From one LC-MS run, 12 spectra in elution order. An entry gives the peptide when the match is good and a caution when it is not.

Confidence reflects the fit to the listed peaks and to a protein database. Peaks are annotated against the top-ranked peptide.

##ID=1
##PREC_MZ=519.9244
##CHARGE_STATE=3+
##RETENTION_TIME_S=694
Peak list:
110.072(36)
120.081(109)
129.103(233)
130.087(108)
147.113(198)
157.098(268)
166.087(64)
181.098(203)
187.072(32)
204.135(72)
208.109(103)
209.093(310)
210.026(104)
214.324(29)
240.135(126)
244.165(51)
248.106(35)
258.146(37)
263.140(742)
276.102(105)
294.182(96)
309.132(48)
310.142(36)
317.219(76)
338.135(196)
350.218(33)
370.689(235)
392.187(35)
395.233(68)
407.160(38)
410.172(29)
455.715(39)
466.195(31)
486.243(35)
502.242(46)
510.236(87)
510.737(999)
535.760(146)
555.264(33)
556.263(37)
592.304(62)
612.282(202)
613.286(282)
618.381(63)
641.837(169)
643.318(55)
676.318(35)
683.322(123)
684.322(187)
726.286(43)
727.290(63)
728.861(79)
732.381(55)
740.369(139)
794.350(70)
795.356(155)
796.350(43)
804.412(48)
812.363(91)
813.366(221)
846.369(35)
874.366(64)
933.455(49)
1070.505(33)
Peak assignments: y1+ at 147.113, y2+ at 204.135, y3+ at 317.219, y6+ at 676.318, y7+ at 804.412, y8+ at 933.455, y9+ at 1070.505, y9++ at 535.760, y10++ at 592.304, y11++ at 641.837, b2+ at 276.102, y1-H2O+ at 129.103, y1-NH3+ at 130.087, a2+ at 248.106, imm H at 110.072
Interpretation: (carb)-TMVIHEKEDDLGK (0.65); or other (0.35)

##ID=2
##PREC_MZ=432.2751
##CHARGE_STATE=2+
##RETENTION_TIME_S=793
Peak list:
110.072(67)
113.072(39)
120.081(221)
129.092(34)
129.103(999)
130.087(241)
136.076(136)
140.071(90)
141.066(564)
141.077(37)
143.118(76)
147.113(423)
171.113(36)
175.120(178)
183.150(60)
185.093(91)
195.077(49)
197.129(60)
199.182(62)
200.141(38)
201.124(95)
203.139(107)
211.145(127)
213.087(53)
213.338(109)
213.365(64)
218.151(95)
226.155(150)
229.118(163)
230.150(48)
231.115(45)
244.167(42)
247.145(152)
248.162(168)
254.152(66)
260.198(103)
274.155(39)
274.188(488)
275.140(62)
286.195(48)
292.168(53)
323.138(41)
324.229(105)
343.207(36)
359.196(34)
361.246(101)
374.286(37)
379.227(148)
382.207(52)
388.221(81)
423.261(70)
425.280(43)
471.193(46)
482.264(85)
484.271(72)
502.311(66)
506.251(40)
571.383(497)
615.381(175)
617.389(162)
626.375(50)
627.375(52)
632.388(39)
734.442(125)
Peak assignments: y1+ at 147.113, y2+ at 248.162, y3+ at 361.246, y5+ at 571.383, y5++ at 286.195, y6+ at 734.442, b2+ at 292.168, b4+ at 502.311, b5+ at 615.381, y1-H2O+ at 129.103, y1-NH3+ at 130.087, y2-H2O+ at 230.150, b2-H2O+ at 274.155, b2-NH3+ at 275.140, parent-NH3++ at 423.261, internal PII at 324.229, internal PIIT at 425.280, imm Y at 136.076
Interpretation: KYPIITK as its M+1 isotope (0.95)
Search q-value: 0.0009
Order not shown by the fragments: P3-I4

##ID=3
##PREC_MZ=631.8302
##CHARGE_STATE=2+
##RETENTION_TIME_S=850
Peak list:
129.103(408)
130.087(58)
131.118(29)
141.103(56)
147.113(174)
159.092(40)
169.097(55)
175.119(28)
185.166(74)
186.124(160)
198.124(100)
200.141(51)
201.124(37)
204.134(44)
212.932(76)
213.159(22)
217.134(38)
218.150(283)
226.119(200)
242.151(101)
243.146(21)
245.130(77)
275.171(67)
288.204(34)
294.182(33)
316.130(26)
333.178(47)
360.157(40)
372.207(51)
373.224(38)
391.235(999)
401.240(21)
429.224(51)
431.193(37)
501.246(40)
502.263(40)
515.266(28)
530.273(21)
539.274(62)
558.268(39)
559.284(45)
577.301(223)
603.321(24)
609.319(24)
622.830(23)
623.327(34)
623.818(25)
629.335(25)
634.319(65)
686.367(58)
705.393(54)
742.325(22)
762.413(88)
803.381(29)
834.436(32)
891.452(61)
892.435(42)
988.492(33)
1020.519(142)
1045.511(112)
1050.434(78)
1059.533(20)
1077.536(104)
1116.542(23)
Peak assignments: y1+ at 147.113, y2+ at 218.150, y3+ at 333.178, y5+ at 577.301, y6+ at 762.413, y7+ at 891.452, y8+ at 1077.536, y8++ at 539.274, y9++ at 603.321, b2+ at 186.124, b3+ at 372.207, b4+ at 501.246, b5+ at 686.367, b8+ at 1045.511, b9+ at 1116.542, y1-H2O+ at 129.103, y1-NH3+ at 130.087, y2-H2O+ at 200.141, y2-NH3+ at 201.124, y5-H2O+ at 559.284, y8-H2O+ at 1059.533, y8-H2O++ at 530.273, b2-NH3+ at 169.097, parent-H2O++ at 622.830, parent-NH3++ at 623.327, internal PFD at 360.157, internal PFDA at 431.193, imm W at 159.092
Interpretation: GKWEK(cam)PFDAK (0.45); or GKWE(cam)KPFDAK (0.30); or other (0.25)

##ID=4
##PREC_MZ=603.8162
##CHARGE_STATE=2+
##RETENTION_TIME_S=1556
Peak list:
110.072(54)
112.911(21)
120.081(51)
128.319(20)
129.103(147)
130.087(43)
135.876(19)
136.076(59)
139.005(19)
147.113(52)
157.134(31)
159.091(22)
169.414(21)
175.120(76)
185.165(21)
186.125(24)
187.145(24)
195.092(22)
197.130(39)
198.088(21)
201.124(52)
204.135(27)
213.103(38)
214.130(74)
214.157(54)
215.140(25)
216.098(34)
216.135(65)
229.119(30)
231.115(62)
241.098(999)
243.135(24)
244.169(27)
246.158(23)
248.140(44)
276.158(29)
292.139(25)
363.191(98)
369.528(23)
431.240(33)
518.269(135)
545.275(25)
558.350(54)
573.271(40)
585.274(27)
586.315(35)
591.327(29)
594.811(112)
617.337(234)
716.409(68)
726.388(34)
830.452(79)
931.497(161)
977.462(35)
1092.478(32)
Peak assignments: y1+ at 175.120, y2+ at 246.158, y4+ at 431.240, y5+ at 518.269, y6+ at 617.337, y7+ at 716.409, y8+ at 830.452, y9+ at 931.497, b5-NH3+ at 573.271, a2+ at 248.140, parent-H2O++ at 594.811, imm F at 120.081
Interpretation: QFTNVVSNAAR (0.99)
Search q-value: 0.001
Order not shown by the fragments: Q1-F2, N8-A9

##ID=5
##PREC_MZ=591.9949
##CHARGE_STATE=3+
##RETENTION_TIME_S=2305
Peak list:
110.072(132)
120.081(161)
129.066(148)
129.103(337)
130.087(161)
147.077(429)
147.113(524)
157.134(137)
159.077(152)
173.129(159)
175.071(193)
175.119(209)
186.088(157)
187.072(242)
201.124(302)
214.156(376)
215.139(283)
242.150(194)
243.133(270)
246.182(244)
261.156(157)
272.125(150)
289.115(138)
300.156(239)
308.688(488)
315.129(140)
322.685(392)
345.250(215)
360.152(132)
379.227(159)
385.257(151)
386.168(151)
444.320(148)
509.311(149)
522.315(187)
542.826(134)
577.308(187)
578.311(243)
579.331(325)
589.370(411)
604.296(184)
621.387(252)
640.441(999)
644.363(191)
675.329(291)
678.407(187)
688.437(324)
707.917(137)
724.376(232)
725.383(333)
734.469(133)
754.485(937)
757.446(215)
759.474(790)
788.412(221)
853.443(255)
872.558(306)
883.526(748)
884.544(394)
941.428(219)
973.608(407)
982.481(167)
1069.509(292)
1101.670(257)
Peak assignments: y1+ at 147.113, y5+ at 589.370, y6+ at 688.437, y7+ at 759.474, y8+ at 872.558, y9+ at 973.608, y10+ at 1101.670, y13++ at 707.917, b2+ at 175.071, b3+ at 289.115, b4+ at 360.152, y1-H2O+ at 129.103, y1-NH3+ at 130.087, y10-NH3++ at 542.826, b11-NH3+ at 1069.509, a2+ at 147.077, internal AEA at 272.125, internal NAE at 315.129, internal NAEA at 386.168
Interpretation: SSNAEAIQTIAVGK(cam)SIK (0.70); or other (0.30)

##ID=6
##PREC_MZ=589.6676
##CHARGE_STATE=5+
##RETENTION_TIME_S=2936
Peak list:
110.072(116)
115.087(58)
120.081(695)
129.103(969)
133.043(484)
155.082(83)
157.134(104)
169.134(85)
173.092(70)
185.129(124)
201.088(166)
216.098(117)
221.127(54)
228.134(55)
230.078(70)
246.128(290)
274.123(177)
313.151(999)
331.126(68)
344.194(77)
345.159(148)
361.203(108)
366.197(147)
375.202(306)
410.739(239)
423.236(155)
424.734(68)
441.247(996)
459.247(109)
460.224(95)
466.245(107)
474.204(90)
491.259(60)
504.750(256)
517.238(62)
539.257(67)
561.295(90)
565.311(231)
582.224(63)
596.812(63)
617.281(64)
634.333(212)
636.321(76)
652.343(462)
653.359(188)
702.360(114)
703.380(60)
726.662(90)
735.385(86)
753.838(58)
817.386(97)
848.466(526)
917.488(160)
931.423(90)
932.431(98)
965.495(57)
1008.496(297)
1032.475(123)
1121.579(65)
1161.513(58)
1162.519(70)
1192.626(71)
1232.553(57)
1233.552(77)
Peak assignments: none made
Interpretation: no peptide assigned

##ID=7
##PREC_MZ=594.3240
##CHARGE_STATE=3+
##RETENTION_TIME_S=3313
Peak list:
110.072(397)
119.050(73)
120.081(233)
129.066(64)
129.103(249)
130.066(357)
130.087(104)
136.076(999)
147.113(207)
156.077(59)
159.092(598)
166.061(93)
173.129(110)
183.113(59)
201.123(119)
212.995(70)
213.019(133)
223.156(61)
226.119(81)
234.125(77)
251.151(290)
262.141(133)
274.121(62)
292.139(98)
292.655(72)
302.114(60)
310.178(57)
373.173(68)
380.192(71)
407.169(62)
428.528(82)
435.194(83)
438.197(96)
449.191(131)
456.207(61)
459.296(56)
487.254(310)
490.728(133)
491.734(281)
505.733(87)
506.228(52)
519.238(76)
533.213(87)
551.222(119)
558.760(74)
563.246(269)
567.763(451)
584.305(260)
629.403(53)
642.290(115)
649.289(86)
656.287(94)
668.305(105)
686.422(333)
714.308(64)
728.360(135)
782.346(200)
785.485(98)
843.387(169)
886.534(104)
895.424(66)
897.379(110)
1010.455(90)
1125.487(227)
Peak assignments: y1+ at 147.113, y5+ at 459.296, y7+ at 629.403, y8+ at 686.422, y9+ at 785.485, y10+ at 886.534, b7+ at 668.305, b8+ at 782.346, b9+ at 895.424, y1-H2O+ at 129.103, y1-NH3+ at 130.087, y2-NH3+ at 201.123, imm H at 110.072
Interpretation: SGHESGINITVGAVALGAK (0.90)
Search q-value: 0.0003
Order not shown by the fragments: S1-I7, A13-V14, A15-A18

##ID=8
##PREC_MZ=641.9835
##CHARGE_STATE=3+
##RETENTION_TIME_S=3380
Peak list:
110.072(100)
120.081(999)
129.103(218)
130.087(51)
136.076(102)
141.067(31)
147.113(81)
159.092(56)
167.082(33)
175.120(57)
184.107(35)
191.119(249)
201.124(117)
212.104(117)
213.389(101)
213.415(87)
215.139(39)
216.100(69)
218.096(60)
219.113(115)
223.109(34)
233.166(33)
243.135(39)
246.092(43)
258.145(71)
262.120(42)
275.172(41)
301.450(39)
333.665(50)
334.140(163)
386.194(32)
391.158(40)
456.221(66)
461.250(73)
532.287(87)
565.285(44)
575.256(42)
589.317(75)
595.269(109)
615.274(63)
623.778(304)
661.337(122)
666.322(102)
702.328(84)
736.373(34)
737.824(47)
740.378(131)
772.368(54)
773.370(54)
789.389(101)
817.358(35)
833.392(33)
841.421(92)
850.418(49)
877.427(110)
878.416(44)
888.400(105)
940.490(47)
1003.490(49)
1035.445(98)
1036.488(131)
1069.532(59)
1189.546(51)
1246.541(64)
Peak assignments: y1+ at 147.113, y2+ at 275.172, y5+ at 661.337, y6+ at 789.389, y8+ at 1003.490, b4+ at 461.250, b5+ at 532.287, b6+ at 589.317, b7+ at 736.373, b8+ at 850.418, b10+ at 1036.488, y1-H2O+ at 129.103, y1-NH3+ at 130.087, y2-NH3+ at 258.145, y6-NH3+ at 772.368, y6-H2O++ at 386.194, b8-NH3+ at 833.392, imm F at 120.081, imm W at 159.092
Interpretation: KFGQAGFNADVQEAWQK (0.99)
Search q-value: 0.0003
Order not shown by the fragments: K1-Q4, E13-W15

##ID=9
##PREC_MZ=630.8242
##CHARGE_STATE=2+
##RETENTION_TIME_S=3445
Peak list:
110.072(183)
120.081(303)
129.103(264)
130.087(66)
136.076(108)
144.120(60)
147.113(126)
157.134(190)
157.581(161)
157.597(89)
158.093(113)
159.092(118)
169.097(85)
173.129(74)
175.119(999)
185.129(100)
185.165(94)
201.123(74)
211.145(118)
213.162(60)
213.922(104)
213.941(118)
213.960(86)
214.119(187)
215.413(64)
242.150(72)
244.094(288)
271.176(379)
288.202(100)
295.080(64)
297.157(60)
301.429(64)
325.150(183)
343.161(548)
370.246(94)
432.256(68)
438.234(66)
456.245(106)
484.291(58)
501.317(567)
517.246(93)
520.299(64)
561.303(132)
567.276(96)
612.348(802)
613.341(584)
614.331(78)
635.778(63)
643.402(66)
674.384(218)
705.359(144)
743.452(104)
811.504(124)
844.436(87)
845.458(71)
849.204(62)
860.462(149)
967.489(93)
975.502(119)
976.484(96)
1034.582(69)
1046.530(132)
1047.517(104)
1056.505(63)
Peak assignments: y1+ at 175.119, y4+ at 432.256, y5+ at 561.303, y6+ at 674.384, y7+ at 860.462, y8+ at 975.502, y9+ at 1046.530, b2+ at 214.119, y1-NH3+ at 158.093, imm W at 159.092
Interpretation: VNADWLEGTVR as its M+1 isotope (0.99)
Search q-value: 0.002
Order not shown by the fragments: V1-N2, G8-V10

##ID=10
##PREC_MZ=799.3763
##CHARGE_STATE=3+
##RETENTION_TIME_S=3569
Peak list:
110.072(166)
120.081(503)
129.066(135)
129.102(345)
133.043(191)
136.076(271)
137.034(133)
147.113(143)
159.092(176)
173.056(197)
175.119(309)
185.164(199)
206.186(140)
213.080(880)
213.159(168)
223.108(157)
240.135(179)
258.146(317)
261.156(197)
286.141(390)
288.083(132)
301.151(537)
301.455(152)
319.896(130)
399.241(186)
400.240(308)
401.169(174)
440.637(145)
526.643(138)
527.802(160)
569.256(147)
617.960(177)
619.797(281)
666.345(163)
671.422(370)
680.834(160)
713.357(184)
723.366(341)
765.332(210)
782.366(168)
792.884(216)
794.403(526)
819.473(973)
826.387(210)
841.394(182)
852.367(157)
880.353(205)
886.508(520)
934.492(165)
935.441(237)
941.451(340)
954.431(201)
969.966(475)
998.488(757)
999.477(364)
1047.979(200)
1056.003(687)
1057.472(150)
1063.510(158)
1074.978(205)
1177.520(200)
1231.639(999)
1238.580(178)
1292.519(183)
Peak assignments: y1+ at 175.119, y7+ at 819.473, y8+ at 934.492, y11+ at 1231.639, y13++ at 713.357, y18++ at 941.451, y19++ at 969.966, y20++ at 998.488, y21++ at 1056.003, b2+ at 173.056, b3+ at 286.141, b4+ at 401.169, y15-NH3++ at 826.387, a3+ at 258.146, imm H at 110.072, imm F at 120.081
Interpretation: DGLN(deam)GGGGVQDGHPAEDPSVTLFR (0.90)
Order not shown by the fragments: D1-G2, G7-D11, G12-H13, P14-E16, P18-F23

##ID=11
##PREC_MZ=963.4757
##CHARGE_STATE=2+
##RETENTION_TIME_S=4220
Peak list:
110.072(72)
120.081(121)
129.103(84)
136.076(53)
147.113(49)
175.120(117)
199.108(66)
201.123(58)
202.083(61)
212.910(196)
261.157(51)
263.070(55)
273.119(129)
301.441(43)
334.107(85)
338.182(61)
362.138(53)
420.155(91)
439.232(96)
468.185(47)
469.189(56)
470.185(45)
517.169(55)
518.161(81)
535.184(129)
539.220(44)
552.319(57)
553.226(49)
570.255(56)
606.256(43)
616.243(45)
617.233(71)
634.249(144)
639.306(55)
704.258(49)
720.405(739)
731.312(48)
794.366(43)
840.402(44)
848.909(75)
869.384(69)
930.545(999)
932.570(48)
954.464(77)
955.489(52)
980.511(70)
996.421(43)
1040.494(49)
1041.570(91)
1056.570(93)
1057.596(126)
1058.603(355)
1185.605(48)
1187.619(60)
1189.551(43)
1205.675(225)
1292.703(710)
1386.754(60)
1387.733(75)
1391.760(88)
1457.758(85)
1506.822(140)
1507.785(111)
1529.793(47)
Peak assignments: y1+ at 175.120, y2+ at 338.182, y3+ at 439.232, y4+ at 552.319, y6+ at 720.405, y8+ at 930.545, y9+ at 1058.603, y10+ at 1205.675, y11+ at 1292.703, y12+ at 1391.760, y13+ at 1506.822, b2+ at 202.083, b3+ at 273.119, b4+ at 420.155, b5+ at 535.184, b6+ at 634.249, b9+ at 996.421, y9-NH3+ at 1041.570, b5-H2O+ at 517.169, b5-NH3+ at 518.161, b6-CH4SO+ at 570.255, b6-H2O+ at 616.243, b6-NH3+ at 617.233, b7-NH3+ at 704.258, a6+ at 606.256, parent-H2O++ at 954.464, internal M(ox)D at 263.070, internal AM(ox)D at 334.107, internal M(ox)DV at 362.138, imm F at 120.081, imm Y at 136.076
Interpretation: SNAM(ox)DVSFQPIPALTYR (0.99)
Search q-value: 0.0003
Order not shown by the fragments: S1-N2, P10-I11, P12-A13

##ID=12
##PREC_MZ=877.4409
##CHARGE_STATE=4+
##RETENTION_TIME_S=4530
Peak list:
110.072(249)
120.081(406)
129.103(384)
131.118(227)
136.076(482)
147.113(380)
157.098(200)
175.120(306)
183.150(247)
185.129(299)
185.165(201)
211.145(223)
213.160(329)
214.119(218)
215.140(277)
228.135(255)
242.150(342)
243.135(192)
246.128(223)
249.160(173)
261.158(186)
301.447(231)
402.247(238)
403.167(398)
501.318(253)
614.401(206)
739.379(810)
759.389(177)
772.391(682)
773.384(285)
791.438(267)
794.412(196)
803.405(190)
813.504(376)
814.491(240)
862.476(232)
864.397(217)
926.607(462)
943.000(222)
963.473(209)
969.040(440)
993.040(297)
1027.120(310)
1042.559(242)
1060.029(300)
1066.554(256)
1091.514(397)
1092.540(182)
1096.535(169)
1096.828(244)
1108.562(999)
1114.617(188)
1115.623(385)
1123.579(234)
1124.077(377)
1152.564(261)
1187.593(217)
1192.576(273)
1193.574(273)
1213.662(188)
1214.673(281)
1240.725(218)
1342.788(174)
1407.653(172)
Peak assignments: y1+ at 175.120, y5+ at 772.391, y8+ at 1192.576, y10+ at 1407.653, y12++ at 803.405, y17++ at 1060.029, y18++ at 1108.562, y18+++ at 739.379, b9+ at 864.397, b10+ at 963.473, b11+ at 1091.514, y12-H2O++ at 794.412, b12-NH3+ at 1187.593, a2+ at 249.160, internal GGV at 214.119, imm H at 110.072, imm F at 120.081, imm Y at 136.076, y8+ isotope at 1193.574
Interpretation: YLGPN(deam)GFGGVQISPPSESIVVTNPWHPWWQR (0.65); or YLGPNGFGGVQISPPSESIVVTNPWHPWWQR as its M+1 isotope (0.10); or other (0.25)

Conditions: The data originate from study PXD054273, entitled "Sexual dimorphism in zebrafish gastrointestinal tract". Taxonomy: Danio rerio. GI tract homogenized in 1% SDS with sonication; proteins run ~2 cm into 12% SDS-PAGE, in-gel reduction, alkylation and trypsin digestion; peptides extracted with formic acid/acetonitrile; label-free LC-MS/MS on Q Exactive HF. Recorded for this sample: material: gastrointestinal tract. The proteins underwent trypsin digestion. Run on Q Exactive HF, fragmented with HCD.